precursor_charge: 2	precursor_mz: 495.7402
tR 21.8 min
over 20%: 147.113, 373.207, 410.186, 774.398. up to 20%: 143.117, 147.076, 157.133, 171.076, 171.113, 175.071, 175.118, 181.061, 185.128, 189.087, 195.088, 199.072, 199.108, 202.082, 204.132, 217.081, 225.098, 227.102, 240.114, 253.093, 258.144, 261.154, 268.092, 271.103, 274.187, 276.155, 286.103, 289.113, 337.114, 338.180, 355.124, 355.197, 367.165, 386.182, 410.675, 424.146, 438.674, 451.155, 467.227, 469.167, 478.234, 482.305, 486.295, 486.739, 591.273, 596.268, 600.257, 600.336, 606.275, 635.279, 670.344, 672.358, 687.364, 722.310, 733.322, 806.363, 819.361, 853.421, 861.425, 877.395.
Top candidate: ESSSNIPEK (0.99)
Mods: none
Calculated mass: 989.4666 Da
Precursor mass error: -0.7 ppm
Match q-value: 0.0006
Observed mass: 989.466 Da
Explained peaks: 147.113 -> y1; 276.155 -> y2; 373.207 -> y3; 486.295 -> y4; 600.336 -> y5; 687.364 -> y6; 774.398 -> y7; 861.425 -> y8; 217.081 -> b2; 258.144 -> y2-H2O; 355.197 -> y3-H2O; 670.344 -> y6-NH3; 199.072 -> b2-H2O; 286.103 -> b3-H2O; 600.257 -> b6-H2O; 189.087 -> a2; 486.739 -> p-H2O^2+; 147.076 -> internal SS-CO; 175.071 -> internal SS; 199.108 -> internal PE-CO; 202.082 -> internal SN; 227.102 -> internal PE; 271.103 -> internal SSN-H2O; 289.113 -> internal SSN

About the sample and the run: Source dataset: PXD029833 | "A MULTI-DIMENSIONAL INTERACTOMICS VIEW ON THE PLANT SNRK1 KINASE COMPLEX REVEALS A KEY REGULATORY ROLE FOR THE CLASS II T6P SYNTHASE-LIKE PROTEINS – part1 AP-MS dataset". The biological source of the sample is Arabidopsis thaliana. GSrhino tag affinity purification on IgG magnetic beads from total protein extracts (some with DSP cross-linking or digitonin, or TAP), on-bead or in-solution Trypsin/Lys-C digestion, label-free LC-MS/MS on LTQ Orbitrap Velos or Q Exactive. Cleavage enzyme: trypsin.